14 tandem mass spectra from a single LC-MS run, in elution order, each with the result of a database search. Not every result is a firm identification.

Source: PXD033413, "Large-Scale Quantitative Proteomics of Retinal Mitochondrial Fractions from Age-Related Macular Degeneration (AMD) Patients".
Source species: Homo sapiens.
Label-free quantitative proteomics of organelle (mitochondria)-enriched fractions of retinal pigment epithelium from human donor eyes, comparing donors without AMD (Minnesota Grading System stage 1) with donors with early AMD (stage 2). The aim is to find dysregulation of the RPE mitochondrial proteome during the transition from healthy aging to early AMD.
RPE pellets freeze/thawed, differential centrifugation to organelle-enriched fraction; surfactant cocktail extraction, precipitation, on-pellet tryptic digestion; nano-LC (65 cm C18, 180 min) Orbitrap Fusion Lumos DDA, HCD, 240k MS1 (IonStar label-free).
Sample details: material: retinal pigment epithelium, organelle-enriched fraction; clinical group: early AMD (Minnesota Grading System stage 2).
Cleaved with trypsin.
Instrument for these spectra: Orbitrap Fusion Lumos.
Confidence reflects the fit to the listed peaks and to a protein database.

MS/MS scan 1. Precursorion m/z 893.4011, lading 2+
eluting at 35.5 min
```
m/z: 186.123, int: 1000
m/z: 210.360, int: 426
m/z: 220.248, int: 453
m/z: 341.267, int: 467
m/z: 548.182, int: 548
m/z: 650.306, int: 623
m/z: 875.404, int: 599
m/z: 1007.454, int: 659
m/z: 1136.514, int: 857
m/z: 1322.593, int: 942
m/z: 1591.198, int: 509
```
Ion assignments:
650.306,y5
1136.514,y9
1322.593,y10
1007.454,b8
186.123,internal GK
Best candidate: YDGKWEVEEMKES(fo)K (confidence 0.40)

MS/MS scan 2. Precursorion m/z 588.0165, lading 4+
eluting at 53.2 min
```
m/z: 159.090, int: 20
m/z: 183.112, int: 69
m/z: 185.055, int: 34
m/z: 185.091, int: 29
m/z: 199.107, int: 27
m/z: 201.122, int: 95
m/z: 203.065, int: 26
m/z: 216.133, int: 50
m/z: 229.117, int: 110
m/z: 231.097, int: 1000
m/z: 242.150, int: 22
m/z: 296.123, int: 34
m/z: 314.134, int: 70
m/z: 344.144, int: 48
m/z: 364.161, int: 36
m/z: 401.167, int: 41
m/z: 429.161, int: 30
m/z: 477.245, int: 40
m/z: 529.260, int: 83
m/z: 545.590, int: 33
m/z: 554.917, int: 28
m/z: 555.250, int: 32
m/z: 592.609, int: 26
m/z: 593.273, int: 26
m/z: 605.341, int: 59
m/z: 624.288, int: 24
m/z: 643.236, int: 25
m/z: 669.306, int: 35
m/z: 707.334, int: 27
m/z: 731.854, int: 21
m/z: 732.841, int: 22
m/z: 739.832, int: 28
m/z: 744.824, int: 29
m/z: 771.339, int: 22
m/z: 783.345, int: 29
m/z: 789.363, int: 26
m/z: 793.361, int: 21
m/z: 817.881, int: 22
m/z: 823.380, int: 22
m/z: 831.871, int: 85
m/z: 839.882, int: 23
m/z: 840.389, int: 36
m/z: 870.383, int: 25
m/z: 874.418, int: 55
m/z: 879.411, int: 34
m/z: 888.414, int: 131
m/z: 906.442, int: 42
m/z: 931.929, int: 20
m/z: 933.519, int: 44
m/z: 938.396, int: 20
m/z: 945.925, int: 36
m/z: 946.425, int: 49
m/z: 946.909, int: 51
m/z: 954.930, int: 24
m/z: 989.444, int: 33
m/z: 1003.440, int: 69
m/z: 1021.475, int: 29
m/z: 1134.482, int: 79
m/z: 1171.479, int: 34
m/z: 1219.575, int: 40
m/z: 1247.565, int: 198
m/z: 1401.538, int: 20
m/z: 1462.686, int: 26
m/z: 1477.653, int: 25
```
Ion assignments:
231.097,y2
707.334,y6
1477.653,y12
954.930,y16++
229.117,b2
344.144,b3
870.383,b15++
1003.440,b17++
945.925,y16-H2O++
946.425,y16-NH3++
201.122,a2
185.055,internal DS-H2O
199.107,internal PT
203.065,internal DS
216.133,internal SK
296.123,internal DPT-H2O
314.134,internal DPT
364.161,internal PEH
401.167,internal PTDS
429.161,internal DDPT
477.245,internal PEHI
529.260,internal PTDSK
643.236,internal PEDWD
159.090,Imm-W
Best candidate: IDDPTDSKPEDWDKPEHIPD (confidence 0.90)
Chemical formula: C102H149N25O39
Precursor mass error: -3.2 ppm
Explained intensity: 55%
From protein: Calreticulin (CALR, P27797)

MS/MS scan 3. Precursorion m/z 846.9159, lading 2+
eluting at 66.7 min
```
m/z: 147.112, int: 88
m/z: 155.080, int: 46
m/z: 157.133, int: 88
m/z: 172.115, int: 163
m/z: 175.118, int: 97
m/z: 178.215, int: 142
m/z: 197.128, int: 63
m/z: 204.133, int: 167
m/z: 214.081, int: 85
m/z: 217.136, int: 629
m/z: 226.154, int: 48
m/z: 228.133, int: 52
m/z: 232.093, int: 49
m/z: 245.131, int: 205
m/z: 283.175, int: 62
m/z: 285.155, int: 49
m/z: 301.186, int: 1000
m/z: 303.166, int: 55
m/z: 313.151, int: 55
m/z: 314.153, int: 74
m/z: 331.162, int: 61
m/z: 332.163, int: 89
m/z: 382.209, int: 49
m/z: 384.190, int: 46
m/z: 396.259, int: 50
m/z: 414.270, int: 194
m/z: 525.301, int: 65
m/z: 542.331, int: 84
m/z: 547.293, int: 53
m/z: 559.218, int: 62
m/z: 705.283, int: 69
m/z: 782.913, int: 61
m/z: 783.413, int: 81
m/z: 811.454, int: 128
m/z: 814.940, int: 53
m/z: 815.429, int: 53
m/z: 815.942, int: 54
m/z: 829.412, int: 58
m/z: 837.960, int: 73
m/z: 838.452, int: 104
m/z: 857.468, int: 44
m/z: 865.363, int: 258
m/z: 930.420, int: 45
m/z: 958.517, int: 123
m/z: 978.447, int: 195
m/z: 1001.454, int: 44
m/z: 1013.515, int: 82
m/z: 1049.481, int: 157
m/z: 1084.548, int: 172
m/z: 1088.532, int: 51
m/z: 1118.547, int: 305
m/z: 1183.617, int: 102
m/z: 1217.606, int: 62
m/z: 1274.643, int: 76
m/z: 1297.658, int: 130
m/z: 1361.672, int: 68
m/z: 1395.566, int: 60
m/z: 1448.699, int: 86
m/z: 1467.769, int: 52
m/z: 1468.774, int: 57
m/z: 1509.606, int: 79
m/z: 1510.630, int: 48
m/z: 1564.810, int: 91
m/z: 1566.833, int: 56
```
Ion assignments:
147.112,y1
204.133,y2
301.186,y3
414.270,y4
542.331,y5
857.468,y8
958.517,y9
1118.547,y10
1217.606,y11
1274.643,y12
1361.672,y13
1448.699,y14
245.131,b2
332.163,b3
283.175,y3-H2O
396.259,y4-H2O
525.301,y5-NH3
314.153,b3-H2O
217.136,a2
155.080,internal PG
214.081,internal SSG-H2O
228.133,internal VQ
232.093,internal SSG
331.162,internal SSGV
Best candidate: MLSSGVC(cam)TS(fo)TVQLPGK (confidence 0.60); MLSSGVC(cam)TST(fo)VQLPGK (confidence 0.25)
Positional isomers that this scan does not fully resolve.
From protein: Retinol dehydrogenase 11 (RDH11, Q8TC12)

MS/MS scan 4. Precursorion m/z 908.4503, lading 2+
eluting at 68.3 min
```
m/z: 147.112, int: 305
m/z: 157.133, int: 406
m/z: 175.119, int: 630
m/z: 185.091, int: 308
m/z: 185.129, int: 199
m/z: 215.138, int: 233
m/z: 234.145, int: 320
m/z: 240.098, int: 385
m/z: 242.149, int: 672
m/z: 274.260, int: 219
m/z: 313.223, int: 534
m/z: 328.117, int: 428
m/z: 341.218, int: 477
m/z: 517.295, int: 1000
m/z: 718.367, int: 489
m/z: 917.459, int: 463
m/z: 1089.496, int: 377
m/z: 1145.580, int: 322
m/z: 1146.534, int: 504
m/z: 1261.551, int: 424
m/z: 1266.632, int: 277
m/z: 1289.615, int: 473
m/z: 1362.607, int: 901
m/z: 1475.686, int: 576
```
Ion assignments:
175.119,y1
718.367,y7
917.459,y9
1089.496,y11
1146.534,y12
1261.551,y13
1362.607,y14
1475.686,y15
185.129,b2
242.149,b3
341.218,b4
157.133,a2
313.223,a4
215.138,internal LT
Best candidate: AIGVLTS(fo)GGDAQGMNAAVR (confidence 0.90)
Chemical formula: C74H126N24O27S
Precursor mass error: -4.7 ppm
Explained intensity: 63%

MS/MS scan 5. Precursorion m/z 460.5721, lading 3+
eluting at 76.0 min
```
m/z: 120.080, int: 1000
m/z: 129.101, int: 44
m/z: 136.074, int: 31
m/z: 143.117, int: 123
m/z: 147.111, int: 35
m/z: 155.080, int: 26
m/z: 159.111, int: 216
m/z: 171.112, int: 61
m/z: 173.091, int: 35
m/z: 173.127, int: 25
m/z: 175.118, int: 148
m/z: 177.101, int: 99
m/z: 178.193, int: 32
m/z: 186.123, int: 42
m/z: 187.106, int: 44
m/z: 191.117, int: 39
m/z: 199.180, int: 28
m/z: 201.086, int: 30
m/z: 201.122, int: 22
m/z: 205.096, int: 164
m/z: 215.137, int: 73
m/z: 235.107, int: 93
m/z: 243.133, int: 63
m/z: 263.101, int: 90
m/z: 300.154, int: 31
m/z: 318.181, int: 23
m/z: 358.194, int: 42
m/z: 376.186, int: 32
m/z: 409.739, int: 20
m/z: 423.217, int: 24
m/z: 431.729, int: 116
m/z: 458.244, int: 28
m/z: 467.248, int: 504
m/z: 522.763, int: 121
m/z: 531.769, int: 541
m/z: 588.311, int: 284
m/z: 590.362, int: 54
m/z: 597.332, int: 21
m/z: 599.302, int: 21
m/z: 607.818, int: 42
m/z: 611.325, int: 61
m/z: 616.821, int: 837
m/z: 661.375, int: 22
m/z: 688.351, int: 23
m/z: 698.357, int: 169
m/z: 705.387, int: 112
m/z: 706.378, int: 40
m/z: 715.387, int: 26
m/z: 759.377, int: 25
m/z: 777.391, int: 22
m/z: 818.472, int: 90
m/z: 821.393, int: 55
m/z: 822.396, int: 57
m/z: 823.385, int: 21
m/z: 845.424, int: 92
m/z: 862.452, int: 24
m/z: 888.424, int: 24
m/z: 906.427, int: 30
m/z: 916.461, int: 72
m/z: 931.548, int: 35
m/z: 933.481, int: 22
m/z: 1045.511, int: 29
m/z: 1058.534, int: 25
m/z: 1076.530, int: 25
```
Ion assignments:
175.118,y1
715.387,y6
358.194,y6++
862.452,y7
431.729,y7++
933.481,y8
467.248,y8++
531.769,y9++
588.311,y10++
616.821,y11++
205.096,b2
318.181,b3
611.325,y5-NH3
698.357,y6-NH3
845.424,y7-NH3
423.217,y7-NH3++
916.461,y8-NH3
458.244,y8-H2O++
1045.511,y9-NH3
522.763,y9-H2O++
607.818,y11-H2O++
177.101,a2
143.117,internal GL-CO
171.112,internal GL
173.091,internal EA-CO
173.127,internal SL-CO
201.086,internal EA
201.122,internal SL
215.137,internal LE-CO
235.107,internal FS
243.133,internal LE
300.154,internal GLE
120.080,Imm-F
Best candidate: FGLEAFSD(-h2o)SLRR (confidence 0.60); FGLEAFSDS(-h2o)LRR (confidence 0.25)
Positional isomers that this scan does not fully resolve.
From protein: Retinol dehydrogenase 5 (RDH5, Q92781)

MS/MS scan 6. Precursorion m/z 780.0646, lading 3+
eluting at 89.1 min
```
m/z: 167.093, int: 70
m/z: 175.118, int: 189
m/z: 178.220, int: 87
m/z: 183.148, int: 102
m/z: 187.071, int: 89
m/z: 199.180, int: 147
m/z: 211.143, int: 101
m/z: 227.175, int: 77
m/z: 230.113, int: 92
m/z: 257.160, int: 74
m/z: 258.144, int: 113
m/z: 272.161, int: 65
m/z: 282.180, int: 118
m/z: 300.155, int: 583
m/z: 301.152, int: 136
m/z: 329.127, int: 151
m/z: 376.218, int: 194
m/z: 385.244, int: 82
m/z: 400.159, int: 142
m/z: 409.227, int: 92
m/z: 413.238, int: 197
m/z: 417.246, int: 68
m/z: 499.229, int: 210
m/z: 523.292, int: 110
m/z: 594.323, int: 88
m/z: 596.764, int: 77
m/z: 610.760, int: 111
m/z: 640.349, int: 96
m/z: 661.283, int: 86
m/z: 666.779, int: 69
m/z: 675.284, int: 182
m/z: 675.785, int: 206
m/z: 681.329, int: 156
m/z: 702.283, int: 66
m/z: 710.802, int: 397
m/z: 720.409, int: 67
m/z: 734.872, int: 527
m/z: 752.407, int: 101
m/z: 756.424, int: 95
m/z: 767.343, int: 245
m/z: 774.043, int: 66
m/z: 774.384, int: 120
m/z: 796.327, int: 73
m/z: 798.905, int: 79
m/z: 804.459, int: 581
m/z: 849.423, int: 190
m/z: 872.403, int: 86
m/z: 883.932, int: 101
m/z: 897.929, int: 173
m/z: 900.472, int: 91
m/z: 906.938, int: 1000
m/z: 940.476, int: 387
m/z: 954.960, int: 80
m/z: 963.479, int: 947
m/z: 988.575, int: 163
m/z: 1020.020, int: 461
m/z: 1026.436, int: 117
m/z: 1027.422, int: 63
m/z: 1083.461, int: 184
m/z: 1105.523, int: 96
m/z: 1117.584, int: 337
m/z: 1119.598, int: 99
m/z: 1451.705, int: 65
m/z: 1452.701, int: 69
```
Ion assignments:
175.118,y1
417.246,y3
756.424,y6
900.472,y8
734.872,y13++
798.905,y14++
849.423,y15++
906.938,y16++
963.479,y17++
1020.020,y18++
187.071,b2
300.155,b3
413.238,b4
1451.705,y13-NH3
897.929,y16-H2O++
954.960,y17-NH3++
272.161,a3
385.244,a4
774.384,precursor-NH3+++
183.148,internal PL-CO
199.180,internal LL-CO
211.143,internal PL
227.175,internal LL
230.113,internal TQ
1452.701,y13-NH3 isotope
Best candidate: ADLLLS(fo)TQPGREEGSPLELER (confidence 0.90)
Chemical formula: C99H164N28O37
Precursor mass error: -4.0 ppm
Explained intensity: 50%
From protein: Amino acid transporter heavy chain SLC3A2 (SLC3A2, P08195)

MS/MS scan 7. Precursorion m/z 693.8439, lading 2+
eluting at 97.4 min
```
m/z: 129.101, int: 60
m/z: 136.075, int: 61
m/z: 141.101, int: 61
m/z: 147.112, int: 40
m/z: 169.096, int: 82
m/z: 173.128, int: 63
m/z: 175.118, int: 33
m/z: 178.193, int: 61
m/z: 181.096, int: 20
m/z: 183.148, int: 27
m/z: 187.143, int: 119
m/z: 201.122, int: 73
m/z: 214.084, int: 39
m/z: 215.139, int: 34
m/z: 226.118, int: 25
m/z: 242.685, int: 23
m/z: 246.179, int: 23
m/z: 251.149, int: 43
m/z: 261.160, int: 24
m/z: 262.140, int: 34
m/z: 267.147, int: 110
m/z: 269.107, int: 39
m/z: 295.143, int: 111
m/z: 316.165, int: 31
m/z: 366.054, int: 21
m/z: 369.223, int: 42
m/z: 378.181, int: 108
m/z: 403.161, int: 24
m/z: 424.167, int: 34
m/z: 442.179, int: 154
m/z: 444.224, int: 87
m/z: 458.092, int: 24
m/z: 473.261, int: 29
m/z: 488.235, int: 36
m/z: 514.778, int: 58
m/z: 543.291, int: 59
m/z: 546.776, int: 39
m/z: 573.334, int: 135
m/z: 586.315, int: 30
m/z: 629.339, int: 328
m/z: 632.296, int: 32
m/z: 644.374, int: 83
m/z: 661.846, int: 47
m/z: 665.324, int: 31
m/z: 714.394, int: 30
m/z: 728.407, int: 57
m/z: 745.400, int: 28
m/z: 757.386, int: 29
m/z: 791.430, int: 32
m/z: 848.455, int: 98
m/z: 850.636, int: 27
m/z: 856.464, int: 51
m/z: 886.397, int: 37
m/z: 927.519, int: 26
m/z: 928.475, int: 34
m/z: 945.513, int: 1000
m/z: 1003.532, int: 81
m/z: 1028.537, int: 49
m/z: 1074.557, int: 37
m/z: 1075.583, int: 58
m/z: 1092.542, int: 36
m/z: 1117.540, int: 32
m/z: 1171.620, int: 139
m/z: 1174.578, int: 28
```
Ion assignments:
175.118,y1
573.334,y5
644.374,y6
791.430,y7
848.455,y8
945.513,y9
473.261,y9++
1092.542,y10
546.776,y10++
295.143,b2
442.179,b3
928.475,y9-NH3
514.778,y10-CH4SO++
378.181,b3-CH4SO
424.167,b3-H2O
267.147,a2
661.846,precursor-CH4SO++
141.101,internal AP-CO
169.096,internal AP
187.143,internal LT-CO
215.139,internal LT
316.165,internal FAP
Best candidate: FFM(ox)PGFAPLTSR (confidence 0.99)
Chemical formula: C66H95N15O16S
Precursor mass error: -5.0 ppm
Explained intensity: 54%

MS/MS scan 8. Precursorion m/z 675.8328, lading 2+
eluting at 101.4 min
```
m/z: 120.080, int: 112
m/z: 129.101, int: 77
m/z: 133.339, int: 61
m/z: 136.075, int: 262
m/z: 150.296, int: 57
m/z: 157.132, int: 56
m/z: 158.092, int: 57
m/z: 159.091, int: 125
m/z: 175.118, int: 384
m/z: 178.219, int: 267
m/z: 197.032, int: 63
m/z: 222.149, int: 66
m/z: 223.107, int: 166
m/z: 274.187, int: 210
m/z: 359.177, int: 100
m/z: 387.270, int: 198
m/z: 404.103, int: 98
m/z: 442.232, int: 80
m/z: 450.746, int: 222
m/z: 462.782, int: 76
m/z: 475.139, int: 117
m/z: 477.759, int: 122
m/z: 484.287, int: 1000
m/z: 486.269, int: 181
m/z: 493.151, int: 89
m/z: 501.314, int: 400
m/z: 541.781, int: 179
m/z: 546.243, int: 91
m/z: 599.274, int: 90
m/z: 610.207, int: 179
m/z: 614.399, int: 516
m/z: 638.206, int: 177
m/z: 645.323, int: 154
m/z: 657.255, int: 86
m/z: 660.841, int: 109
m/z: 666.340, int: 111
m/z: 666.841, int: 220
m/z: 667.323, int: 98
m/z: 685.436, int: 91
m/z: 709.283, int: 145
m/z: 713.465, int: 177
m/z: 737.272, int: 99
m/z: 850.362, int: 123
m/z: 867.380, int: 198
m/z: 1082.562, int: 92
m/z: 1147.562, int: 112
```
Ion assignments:
175.118,y1
274.187,y2
387.270,y3
501.314,y4
614.399,y5
713.465,y6
404.103,b3
475.139,b4
638.206,b5
737.272,b6
850.362,b7
158.092,y1-NH3
484.287,y4-NH3
1082.562,y9-H2O
541.781,y9-H2O++
223.107,a2
610.207,a5
667.323,precursor-NH3++
136.075,Imm-Y
Best candidate: SYEAYVLNIVR with an aluminium ion in place of three protons (+23.958 Da); the site is not settled (confidence 0.90)
From protein: Sodium/potassium-transporting ATPase subunit beta-1 (ATP1B1, P05026)

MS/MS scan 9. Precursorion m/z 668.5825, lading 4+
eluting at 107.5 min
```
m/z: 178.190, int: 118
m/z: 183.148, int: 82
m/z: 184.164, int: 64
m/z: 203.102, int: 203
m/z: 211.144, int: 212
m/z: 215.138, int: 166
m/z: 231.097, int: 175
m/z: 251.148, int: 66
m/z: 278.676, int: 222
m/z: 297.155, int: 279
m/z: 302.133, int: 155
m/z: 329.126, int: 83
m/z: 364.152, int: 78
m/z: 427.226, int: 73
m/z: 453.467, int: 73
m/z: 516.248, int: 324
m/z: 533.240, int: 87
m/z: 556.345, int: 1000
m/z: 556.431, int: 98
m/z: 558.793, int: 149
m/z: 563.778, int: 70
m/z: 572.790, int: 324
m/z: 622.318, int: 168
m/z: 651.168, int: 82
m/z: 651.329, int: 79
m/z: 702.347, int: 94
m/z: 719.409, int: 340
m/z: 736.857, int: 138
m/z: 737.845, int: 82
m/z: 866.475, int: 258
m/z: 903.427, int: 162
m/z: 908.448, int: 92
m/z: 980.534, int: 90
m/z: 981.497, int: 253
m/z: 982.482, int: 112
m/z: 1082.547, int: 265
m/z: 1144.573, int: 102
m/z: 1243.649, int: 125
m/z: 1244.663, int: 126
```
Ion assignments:
556.345,y5
278.676,y5++
719.409,y6
866.475,y7
981.497,y8
1082.547,y9
231.097,b2
302.133,b3
516.248,b9++
1144.573,b10
572.790,b10++
1243.649,b11
622.318,b11++
702.347,b12++
903.427,b16++
736.857,b13-H2O++
203.102,a2
297.155,internal PAQ
364.152,internal TDF
Best candidate: TEALN(deam)HHNLLVC(cam)SVTDFYPAQIK (confidence 0.50); TEALNHHN(deam)LLVC(cam)SVTDFYPAQIK (confidence 0.40)
Positional isomers that this scan does not fully resolve.

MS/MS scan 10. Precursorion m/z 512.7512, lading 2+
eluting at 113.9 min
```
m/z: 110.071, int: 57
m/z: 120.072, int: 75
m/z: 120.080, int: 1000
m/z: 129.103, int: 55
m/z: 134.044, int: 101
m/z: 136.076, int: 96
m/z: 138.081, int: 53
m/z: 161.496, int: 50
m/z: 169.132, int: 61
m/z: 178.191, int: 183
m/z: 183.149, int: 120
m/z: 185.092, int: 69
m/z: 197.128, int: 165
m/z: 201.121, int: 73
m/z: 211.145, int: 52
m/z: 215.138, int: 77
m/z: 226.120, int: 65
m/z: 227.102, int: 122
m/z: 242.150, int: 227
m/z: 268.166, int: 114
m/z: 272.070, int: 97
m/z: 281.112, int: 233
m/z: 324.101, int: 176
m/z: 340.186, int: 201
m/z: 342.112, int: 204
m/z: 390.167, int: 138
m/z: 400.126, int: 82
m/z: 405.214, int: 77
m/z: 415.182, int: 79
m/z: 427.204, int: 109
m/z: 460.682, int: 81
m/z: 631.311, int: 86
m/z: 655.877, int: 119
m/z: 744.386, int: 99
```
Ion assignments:
134.044,y1
281.112,y2
242.150,b2
405.214,b3
631.311,b5
744.386,b6
227.102,internal PE
340.186,internal PEL
390.167,internal YPE
120.080,Imm-F
136.076,Imm-Y
Best candidate: LQYPELFD (confidence 0.98)
Chemical formula: C49H69N9O15
Precursor mass error: -3.4 ppm
Explained intensity: 52%
From protein: Retinaldehyde-binding protein 1 (RLBP1, P12271)

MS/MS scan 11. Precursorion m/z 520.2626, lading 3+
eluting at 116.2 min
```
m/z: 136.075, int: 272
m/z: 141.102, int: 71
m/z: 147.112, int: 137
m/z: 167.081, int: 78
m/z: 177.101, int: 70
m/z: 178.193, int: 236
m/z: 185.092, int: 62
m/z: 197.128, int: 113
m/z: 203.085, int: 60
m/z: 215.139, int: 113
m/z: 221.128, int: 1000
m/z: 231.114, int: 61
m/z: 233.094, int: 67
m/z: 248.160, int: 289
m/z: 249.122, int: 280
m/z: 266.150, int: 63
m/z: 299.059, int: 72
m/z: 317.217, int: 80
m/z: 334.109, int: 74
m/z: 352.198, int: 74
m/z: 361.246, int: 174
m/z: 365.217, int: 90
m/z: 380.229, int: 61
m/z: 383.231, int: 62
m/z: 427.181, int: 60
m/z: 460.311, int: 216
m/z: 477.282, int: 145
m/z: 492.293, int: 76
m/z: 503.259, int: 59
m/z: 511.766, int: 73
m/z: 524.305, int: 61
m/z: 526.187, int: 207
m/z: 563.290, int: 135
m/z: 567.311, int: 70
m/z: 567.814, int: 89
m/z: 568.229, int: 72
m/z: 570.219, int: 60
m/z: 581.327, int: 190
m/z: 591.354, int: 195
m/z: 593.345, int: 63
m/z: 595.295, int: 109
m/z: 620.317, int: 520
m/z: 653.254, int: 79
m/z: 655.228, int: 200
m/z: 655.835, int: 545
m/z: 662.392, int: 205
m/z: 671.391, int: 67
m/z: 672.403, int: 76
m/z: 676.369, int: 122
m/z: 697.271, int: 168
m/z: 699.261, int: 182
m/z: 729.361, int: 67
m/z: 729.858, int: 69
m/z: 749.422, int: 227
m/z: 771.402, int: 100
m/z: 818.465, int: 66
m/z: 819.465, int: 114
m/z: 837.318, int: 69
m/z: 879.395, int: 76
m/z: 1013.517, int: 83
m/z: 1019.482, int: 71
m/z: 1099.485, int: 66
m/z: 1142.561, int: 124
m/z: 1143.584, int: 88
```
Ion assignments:
147.112,y1
248.160,y2
361.246,y3
460.311,y4
591.354,y5
662.392,y6
749.422,y7
1013.517,y9
1142.561,y10
620.317,y11++
655.835,y12++
729.361,y13++
249.122,b2
697.271,b6
1099.485,b10
231.114,b2-H2O
879.395,b8-H2O
221.128,a2
197.128,internal LT-H2O
203.085,internal AM
215.139,internal LT
729.858,y13++ isotope
Best candidate: TFAPEEISAMVLTK, carrying a sodium ion in place of a proton (+21.982 Da) at an undetermined site (confidence 0.90)
From protein: Endoplasmic reticulum chaperone BiP (HSPA5, P11021)

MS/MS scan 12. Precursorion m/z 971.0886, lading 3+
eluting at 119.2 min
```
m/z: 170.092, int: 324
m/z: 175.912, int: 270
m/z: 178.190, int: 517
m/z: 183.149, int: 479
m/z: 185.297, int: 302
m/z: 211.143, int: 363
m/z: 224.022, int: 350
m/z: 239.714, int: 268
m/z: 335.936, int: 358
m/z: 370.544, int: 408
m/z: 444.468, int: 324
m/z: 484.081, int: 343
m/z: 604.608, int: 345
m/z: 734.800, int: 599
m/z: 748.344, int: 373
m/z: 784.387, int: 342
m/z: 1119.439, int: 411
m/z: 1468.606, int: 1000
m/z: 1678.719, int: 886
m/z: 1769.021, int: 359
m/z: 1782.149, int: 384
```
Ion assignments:
1468.606,y12
734.800,y12++
1678.719,y14
1119.439,b10
Best candidate: EM(ox)VEEDLDAALPLPDEDEEDLSEYK as its M+1 isotope (confidence 0.60)

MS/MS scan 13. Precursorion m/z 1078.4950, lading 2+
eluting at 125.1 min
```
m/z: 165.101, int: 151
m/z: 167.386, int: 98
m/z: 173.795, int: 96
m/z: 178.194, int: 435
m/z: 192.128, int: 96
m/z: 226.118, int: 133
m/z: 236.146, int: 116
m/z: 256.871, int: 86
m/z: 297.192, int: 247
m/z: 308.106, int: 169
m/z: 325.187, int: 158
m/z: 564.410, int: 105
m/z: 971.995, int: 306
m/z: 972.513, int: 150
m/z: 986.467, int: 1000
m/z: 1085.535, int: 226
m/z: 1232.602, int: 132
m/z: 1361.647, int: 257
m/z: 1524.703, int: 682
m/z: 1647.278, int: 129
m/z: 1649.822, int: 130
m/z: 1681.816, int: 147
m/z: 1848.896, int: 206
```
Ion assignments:
986.467,y9
1085.535,y10
1232.602,y11
1361.647,y12
1524.703,y13
1848.896,y17
308.106,b2
226.118,internal PAG
325.187,internal PAGV
Best candidate: FC(cam)PAGVYEFVPVEQGD(-h2o)GFR (confidence 0.35); FC(cam)PAGVYEFVPVE(-h2o)QGDGFR (confidence 0.05)
Positional isomers that this scan does not fully resolve.

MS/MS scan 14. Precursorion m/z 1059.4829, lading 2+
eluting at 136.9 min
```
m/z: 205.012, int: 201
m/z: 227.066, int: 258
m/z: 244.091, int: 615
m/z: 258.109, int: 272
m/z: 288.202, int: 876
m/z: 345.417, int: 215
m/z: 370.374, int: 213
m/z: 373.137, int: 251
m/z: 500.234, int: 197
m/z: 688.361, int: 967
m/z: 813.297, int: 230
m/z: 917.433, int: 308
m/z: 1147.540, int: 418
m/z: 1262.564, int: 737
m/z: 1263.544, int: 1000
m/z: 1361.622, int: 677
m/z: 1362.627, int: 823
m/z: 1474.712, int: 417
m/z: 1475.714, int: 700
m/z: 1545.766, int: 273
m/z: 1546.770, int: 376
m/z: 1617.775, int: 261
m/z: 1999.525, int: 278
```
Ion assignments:
288.202,y2
688.361,y6
917.433,y8
1147.540,y10
1262.564,y11
1361.622,y12
1474.712,y13
1545.766,y14
244.091,b2
373.137,b3
500.234,y9-NH3++
227.066,b2-NH3
258.109,internal QQ(deam)
1362.627,y12 isotope
1475.714,y13 isotope
1546.770,y14 isotope
Best candidate: DQQ(deam)EAALVDMVNDGVEDLR (confidence 0.40)